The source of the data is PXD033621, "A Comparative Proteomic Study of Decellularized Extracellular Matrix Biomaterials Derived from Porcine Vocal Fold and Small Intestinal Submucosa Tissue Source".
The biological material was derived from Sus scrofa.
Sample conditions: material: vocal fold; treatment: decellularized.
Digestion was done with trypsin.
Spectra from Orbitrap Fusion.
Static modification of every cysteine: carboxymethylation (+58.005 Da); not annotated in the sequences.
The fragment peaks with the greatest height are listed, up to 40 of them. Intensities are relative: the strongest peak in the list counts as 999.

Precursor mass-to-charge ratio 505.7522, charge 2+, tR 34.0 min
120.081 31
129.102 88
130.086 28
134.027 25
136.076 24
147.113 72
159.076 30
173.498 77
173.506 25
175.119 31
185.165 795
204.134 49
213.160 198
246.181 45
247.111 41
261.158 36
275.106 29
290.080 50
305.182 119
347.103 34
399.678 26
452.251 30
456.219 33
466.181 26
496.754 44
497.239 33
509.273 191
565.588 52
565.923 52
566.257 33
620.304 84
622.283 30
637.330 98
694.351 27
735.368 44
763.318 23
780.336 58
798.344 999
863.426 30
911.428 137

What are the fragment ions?
147.113 -> y1 +K; 204.134 -> y2 +G; 305.182 -> y3 +T; 452.251 -> y4 +F; 509.273 -> y5 +G; 637.330 -> y6 +Q; 798.344 -> y7 +C; 399.678 -> y7^2+; 911.428 -> y8 +I; 456.219 -> y8^2+; 213.160 -> b2 +VI; 129.102 -> y1-H2O; 130.086 -> y1-NH3; 620.304 -> y6-NH3; 780.336 -> y7-H2O; 185.165 -> a2; 497.239 -> p-NH3^2+; 159.076 -> int. TG; 247.111 -> int. IC-CO; 275.106 -> int. IC; 290.080 -> int. CQ; 347.103 -> int. CQG; 120.081 -> F immonium

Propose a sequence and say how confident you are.
#1 VICQGFTGK (99%)